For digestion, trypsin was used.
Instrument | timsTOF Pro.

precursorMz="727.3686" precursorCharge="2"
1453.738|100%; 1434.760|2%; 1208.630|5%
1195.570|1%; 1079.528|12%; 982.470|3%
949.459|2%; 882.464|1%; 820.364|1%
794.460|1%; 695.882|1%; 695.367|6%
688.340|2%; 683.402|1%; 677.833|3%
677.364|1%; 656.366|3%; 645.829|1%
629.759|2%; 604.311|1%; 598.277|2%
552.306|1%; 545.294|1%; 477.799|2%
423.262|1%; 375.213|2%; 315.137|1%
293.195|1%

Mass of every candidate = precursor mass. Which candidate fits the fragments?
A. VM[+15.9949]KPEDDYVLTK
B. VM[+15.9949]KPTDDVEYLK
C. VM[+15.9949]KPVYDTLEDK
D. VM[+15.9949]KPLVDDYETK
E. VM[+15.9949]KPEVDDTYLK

Candidate B, VM[+15.9949]KPTDDVEYLK. Matched fragment ions of the b and y series: 5 for A, 8 for B, 5 for C, 5 for D and 6 for E.

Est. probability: 99%
Assigned peaks:
  375.213 b(3)
  423.262 y(3)
  552.306 y(4)
  604.311 y(10)++
  677.833 y(11)++
  688.340 b(6)
  695.367 precursor-CH4SO++
  982.470 y(8)
  1079.528 y(9)
  1453.738 precursor